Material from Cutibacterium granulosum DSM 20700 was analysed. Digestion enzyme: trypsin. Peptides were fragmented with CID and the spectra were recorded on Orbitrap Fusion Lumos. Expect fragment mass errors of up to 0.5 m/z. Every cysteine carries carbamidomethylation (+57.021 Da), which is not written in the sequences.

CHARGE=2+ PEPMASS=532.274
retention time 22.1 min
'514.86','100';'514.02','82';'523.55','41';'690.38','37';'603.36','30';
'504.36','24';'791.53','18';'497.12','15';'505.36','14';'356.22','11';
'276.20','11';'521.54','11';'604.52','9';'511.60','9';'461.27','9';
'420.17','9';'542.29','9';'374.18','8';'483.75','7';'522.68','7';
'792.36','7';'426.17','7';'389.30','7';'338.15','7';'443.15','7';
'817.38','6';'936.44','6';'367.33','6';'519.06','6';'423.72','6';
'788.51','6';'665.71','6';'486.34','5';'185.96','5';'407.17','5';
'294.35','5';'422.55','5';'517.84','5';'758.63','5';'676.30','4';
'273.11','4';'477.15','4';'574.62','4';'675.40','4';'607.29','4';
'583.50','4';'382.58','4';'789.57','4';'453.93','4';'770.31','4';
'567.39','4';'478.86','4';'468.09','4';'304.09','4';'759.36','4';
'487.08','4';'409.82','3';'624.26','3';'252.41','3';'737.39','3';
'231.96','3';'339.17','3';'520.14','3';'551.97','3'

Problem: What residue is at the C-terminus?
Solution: Arginine, i.e. R.

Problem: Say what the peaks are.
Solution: 276.20 y2 +TR, 389.30 y3 +I, 504.36 y4 +D, 603.36 y5 +V, 690.38 y6 +S, 791.53 y7 +T, 497.12 y10^2 +GGS, 273.11 b4, 374.18 b5 +T, 461.27 b6 +S, 675.40 b8 +VD, 788.51 b9 +I, 486.34 y4-H2O, 356.22 b5-H2O, 443.15 b6-H2O, 542.29 b7-H2O, 770.31 b9-H2O, 523.55 parent-H2O^2, 604.52 y5+i, 792.36 y7+i

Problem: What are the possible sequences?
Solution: AGGSTSVDITR (confidence 99%)